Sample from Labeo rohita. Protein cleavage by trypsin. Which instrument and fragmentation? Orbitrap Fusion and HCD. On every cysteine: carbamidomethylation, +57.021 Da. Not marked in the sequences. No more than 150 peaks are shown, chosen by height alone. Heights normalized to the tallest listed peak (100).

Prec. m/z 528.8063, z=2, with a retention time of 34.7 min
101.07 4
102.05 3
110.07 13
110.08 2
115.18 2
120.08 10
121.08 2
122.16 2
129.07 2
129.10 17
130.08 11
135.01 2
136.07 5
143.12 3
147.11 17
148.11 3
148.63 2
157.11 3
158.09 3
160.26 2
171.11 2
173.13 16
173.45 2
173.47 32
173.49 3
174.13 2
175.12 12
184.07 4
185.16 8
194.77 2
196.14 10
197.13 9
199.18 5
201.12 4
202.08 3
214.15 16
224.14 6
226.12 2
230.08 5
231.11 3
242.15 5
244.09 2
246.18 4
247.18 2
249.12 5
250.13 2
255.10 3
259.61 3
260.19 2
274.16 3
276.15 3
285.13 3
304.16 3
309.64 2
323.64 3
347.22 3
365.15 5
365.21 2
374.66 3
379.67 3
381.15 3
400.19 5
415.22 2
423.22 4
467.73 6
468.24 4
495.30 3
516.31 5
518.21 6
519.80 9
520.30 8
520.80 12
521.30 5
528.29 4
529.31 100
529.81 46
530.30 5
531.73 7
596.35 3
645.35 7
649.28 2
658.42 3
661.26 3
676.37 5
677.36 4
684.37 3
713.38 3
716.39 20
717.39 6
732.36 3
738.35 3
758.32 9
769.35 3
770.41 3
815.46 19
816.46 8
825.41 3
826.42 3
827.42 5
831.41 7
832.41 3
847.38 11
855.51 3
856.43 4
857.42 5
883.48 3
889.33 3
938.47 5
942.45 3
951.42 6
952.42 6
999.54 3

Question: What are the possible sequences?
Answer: QIVAEQQLK
Confidence: 99%

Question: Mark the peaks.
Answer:
716.39	y6
815.46	y7
147.11	y1
129.10	y1-H2O
214.15	a2
130.08	y1-NH3
519.80	precursor-H2O++
816.46	y7 isotope
520.30	precursor-H2O++ isotope
645.35	y5
224.14	b2-H2O
717.39	y6 isotope
242.15	b2
516.31	y4
101.07	a1
148.11	y1 isotope
102.05	imm(E)
260.19	y2